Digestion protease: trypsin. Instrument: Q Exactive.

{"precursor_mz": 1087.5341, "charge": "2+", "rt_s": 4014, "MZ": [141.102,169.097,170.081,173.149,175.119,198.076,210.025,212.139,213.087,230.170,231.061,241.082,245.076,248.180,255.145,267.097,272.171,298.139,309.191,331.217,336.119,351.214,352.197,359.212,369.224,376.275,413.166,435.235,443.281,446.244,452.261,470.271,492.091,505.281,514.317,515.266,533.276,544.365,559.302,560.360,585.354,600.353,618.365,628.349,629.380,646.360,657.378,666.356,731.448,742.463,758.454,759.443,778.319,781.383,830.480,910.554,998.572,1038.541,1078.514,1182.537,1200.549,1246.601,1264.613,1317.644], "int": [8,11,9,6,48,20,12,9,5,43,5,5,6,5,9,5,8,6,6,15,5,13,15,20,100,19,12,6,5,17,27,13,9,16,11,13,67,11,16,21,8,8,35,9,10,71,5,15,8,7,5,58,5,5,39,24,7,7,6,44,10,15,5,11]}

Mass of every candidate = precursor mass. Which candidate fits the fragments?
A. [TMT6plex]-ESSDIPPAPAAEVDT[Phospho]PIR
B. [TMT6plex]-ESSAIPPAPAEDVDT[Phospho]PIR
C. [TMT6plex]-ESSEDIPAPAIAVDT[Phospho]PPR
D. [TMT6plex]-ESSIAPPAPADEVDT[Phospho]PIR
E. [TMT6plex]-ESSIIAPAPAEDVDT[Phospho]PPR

The answer is E. Ion matches (b and y): 4 for A, 4 for B, 6 for C, 5 for D and 10 for E.

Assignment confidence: firm
Fragment annotation: y1 175.119 | y2 272.171 | y3 369.224 | b1 359.212 | b2 446.244 | b3 533.276 | b4 646.360 | b5 759.443 | b6 830.480 | b8 998.572 | y2-NH3 255.145 | y3-H2O 351.214 | y3-NH3 352.197 | y4-H3PO4 452.261 | y6-H3PO4 666.356 | y7-H3PO4 781.383 | y12-H3PO4 1246.601 | y13-H3PO4 1317.644 | b3-H2O 515.266 | b4-H2O 628.349 | a1 331.217 | a3 505.281 | a4 618.365 | a5 731.448 | parent-H3PO4++ 1038.541 | int(AP-CO) 141.102 | int(AP) 169.097 | int(ED) 245.076 | int(PAE) 298.139 | int(PAED) 413.166 | cleaved tag 230.170